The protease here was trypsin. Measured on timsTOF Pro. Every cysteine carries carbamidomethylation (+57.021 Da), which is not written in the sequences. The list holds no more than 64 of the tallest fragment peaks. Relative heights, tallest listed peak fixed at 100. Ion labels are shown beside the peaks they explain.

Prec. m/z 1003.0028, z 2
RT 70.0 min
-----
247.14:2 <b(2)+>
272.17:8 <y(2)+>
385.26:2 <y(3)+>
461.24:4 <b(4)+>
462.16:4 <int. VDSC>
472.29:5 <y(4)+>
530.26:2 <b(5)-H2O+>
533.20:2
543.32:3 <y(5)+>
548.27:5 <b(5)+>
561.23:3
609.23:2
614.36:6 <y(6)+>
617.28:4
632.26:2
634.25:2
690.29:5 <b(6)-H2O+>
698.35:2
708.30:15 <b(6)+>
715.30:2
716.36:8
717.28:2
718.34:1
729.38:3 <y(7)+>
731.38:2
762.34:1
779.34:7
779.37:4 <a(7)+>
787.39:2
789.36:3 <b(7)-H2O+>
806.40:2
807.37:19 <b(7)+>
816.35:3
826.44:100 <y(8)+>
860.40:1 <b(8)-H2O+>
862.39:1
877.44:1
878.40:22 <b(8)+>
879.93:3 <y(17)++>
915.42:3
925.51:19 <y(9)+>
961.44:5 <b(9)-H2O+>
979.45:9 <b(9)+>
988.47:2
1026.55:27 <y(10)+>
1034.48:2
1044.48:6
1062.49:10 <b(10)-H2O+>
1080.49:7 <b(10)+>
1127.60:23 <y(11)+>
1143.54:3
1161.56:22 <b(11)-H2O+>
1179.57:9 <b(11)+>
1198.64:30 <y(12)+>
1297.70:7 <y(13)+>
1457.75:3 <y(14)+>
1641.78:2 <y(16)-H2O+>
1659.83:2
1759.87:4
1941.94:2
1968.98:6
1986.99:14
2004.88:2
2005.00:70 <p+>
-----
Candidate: VFVDSCVATTVPDAASIPR (99%)
Modified residues: only the fixed ones | Calculated monoisotopic mass: 2003.9986 Da | Intensity explained: 83% | Bonds covered: 15 of 18 | Observed mass: 2003.991 Da | Stretches of unproven order: V1-F2, V3-D4, P18-R19